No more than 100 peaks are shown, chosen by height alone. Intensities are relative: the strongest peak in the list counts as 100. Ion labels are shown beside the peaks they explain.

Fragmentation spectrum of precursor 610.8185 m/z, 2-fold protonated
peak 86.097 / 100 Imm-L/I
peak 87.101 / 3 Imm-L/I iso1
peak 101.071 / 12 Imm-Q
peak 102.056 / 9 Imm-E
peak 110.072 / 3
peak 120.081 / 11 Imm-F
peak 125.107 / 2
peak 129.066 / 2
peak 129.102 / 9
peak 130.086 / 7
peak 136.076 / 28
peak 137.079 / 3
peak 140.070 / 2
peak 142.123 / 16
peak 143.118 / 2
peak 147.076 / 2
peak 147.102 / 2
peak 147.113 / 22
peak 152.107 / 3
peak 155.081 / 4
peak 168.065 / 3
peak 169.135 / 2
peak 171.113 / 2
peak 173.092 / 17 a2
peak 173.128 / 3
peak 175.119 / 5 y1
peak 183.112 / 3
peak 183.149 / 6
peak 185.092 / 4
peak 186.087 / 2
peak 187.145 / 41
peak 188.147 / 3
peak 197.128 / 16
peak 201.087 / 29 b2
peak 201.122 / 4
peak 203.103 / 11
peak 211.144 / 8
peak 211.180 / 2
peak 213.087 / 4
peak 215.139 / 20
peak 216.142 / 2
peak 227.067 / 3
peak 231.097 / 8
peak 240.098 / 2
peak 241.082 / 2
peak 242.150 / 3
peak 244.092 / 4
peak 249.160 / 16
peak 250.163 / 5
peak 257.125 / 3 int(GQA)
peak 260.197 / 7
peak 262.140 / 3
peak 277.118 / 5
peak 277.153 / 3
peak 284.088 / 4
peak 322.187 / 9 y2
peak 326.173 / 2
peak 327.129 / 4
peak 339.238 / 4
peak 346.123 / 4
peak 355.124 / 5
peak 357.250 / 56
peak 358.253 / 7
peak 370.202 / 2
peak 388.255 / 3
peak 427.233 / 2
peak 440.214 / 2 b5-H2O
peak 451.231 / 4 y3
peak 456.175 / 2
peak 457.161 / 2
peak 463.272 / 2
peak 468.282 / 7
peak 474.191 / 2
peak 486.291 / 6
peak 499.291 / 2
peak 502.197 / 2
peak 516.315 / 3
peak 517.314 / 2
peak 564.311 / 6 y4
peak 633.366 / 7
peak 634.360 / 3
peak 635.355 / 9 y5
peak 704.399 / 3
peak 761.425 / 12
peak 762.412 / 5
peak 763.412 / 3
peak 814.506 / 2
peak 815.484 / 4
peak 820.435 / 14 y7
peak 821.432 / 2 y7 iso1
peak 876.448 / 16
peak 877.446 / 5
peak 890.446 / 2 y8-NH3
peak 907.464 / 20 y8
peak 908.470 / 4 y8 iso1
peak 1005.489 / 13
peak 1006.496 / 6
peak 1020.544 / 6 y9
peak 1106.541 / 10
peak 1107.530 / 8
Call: AELSGQAIEFR
Certainty: high, 98%
Could also be: none in contention
Formula: C53H85N15O18
Theoretical neutral mass: 1219.6197 Da
Precursor error: +2.2 ppm
Explained intensity: 34%
Bond coverage: 8 of 10
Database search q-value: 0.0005
Protein match: Basement membrane proteoglycan (unc-52, Q06561)
Residues: 769-779
Organism: Caenorhabditis elegans
Observed mass: 1219.622 Da
Residues whose order the peaks leave open: A1-E2, G5-Q6
Probable co-eluting peptide: ITEDGAFEPLK/2 at m/z 610.31, with y1 147.113, b2 215.139, y2 260.197, y3 357.250, y4 486.291, y6 704.399, y7 761.425, y8 876.448, y9 1005.489, y10 1106.541

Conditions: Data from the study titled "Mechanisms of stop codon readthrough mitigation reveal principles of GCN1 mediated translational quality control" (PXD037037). Species listed for the study: Caenorhabditis elegans and Homo sapiens. Protein digestion was performed with trypsin. Spectra from Q Exactive HF, fragmentation method HCD.